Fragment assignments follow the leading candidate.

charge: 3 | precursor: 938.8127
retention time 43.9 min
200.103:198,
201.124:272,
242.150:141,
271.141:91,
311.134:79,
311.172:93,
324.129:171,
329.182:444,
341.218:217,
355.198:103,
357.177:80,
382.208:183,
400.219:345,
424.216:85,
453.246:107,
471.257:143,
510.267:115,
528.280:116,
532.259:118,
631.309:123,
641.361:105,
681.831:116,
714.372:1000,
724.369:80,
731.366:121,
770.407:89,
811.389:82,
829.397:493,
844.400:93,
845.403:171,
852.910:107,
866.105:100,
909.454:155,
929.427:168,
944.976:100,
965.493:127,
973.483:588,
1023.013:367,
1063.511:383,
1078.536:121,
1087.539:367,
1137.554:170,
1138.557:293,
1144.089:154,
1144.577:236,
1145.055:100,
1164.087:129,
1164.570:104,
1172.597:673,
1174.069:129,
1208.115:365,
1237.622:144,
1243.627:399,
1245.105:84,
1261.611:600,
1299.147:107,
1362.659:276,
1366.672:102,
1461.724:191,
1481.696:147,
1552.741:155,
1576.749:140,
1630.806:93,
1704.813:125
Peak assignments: 341.22 y_3, 714.37 y_6, 829.40 y_7, 1063.51 y_9, 532.26 y_9^2+, 1164.57 y_10, 1261.61 y_11, 631.31 y_11^2+, 1362.66 y_12, 681.83 y_12^2+, 1461.72 y_13, 731.37 y_13^2+, 1576.75 y_14, 1704.81 y_15, 852.91 y_15^2+, 909.45 y_16^2+, 944.98 y_17^2+, 973.48 y_18^2+, 1023.01 y_19^2+, 1087.54 y_20^2+, 1144.09 y_21^2+, 1172.60 y_22^2+, 1208.12 y_23^2+, 1243.63 y_24^2+, 201.12 b_2, 329.18 b_3, 400.22 b_4, 471.26 b_5, 528.28 b_6, 641.36 b_7, 770.41 b_8, 1237.62 b_24^2+, 844.40 y_15-17^2+, 1078.54 y_20-18^2+, 1164.09 y_22-17^2+, 1299.15 y_25-17^2+, 311.17 b_3-18, 382.21 b_4-18, 453.25 b_5-18, 510.27 b_6-18, 200.10 QA internal, 242.15 LQ internal, 271.14 QAA internal, 357.18 IQD internal
Hits:
* SLQAAGLEVGAIQDVTPTPHN[Deamidated]GC[Carbamidomethyl]RPPK: secure
Calculated mass: 2813.4130 Da; Explained intensity: 80%; Backbone bonds with an ion: 20 of 26; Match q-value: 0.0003; Protein: Small ribosomal subunit protein uS11 (rpsK, Q0RRP5); Organism: Frankia alni

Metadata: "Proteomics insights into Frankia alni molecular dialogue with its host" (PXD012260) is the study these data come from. Sample species: Frankia alni ACN14a. The sample: strain: ACN14a. Digestion enzyme: trypsin. Instrument | Q Exactive.